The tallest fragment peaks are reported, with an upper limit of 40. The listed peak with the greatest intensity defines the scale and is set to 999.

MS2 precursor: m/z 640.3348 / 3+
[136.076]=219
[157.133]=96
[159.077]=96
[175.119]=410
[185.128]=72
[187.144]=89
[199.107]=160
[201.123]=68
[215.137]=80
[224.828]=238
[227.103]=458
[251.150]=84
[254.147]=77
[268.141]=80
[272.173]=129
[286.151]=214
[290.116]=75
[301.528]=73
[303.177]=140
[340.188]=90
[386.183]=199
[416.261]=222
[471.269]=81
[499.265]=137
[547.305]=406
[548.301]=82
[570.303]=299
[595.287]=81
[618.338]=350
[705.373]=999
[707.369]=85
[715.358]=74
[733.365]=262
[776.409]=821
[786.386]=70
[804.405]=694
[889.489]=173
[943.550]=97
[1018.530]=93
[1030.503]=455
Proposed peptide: FTHLAYAPEIASAMLQR [very high]
Mods: none | Chemical formula: C87H135N23O24S | Theoretical neutral mass: 1917.9771 Da | Error: +2.8 ppm | Backbone bonds with an ion: 14 of 16 | From protein: SPFH domain-containing protein (OGH68_23605, A0ABY6II18) | Residues: 235-251 | Protein's organism: Streptomyces peucetius | Order taken from the database: F1-H3
Matched peaks: 705.373 y6 | 776.409 y7 | 804.405 b7 | 227.103 int PE | 1030.503 b9 | 175.119 y1 | 547.305 y4 | 618.338 y5 | 570.303 b5 | 733.365 b6 | 416.261 y3 | 136.076 immonium Y | 286.151 y2-NH3 | 386.183 b3 | 889.489 y8 | 199.107 int PE-CO | 303.177 y2 | 499.265 b4 | 157.133 int LA-CO | 159.077 int AS | 1018.530 y9 | 340.188 int PEI | 251.150 int HL | 471.269 a4 | 290.116 int SAM | 715.358 b6-H2O | 185.128 int LA | 786.386 b7-H2O

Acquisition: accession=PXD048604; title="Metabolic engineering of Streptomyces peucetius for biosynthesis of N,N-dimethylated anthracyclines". The biological material was derived from Streptomyces peucetius subsp. caesius. Cleavage enzyme: trypsin. Measured on Q Exactive HF (HCD).